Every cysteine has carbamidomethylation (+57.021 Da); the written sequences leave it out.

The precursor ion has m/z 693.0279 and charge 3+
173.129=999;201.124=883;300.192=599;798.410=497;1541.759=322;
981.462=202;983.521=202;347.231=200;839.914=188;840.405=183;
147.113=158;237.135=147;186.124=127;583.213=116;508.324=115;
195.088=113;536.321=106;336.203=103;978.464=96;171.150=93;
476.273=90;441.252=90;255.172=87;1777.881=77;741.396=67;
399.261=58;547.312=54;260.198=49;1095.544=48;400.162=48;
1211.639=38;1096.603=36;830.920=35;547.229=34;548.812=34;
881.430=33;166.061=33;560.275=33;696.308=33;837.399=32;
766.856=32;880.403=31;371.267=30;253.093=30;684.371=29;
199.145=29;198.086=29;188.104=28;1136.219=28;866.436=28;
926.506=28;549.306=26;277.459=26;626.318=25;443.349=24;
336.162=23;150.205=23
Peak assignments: y1+ +K = 147.113; y2+ +L = 260.198; y3+ +S = 347.231; y4+ +E = 476.273; y5+ +A = 547.312; y6+ +H = 684.371; y7+ +G = 741.396; y8+ +G = 798.410; y9+ +K = 926.506; y10+ +G = 983.521; y11+ +L = 1096.603; y11++ = 548.812; y12+ +D = 1211.639; y16+ = 1541.759; y17++ +H = 839.914; y18+ +V = 1777.881; y19+++ +V = 626.318; b2+ +TV = 201.124; b3+ +V = 300.192; b4+ +V = 399.261; b5+ +H = 536.321; b9+ = 866.436; b10+ +D = 981.462; a2+ = 173.129; a4+ = 371.267; a5+ = 508.324; internal-VV-CO = 171.150; internal-GK = 186.124; internal-HG = 195.088; internal-VV = 199.145; internal-VH = 237.135; internal-VVH = 336.203
Peptide: TVVVHGGTDDLGKGGHAESLK
Estimated probability: 99%
Calculated monoisotopic mass: 2076.0600 Da | Precursor error: +0.9 ppm | Matched intensity: 83% | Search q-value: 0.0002 | Taxon: Verticillium dahliae | Observed mass: 2076.062 Da | Stretches of unproven order: T1-V2, G6-D9

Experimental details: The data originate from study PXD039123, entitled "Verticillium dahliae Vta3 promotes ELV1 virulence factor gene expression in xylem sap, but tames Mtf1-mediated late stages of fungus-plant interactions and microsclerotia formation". organism=Verticillium dahliae JR2. Mycelium grown 5 days in potato dextrose medium; protein extraction, GFP-Trap agarose pull-down, chloroform-methanol extraction, trypsin digest with RapiGest, StageTip cleanup; nanoLC-MS/MS on Q Exactive HF (HCD), MaxQuant/Perseus label-free analysis. The sample: strain: JR2; material: mycelium; medium: potato dextrose medium; time: 5 days growth; extract: GFP-Trap pull-down eluate. The digest was prepared with trypsin. Mass spectrometer used: Q Exactive HF. Fragments with a clear isotope pattern were recalculated as singly charged ions.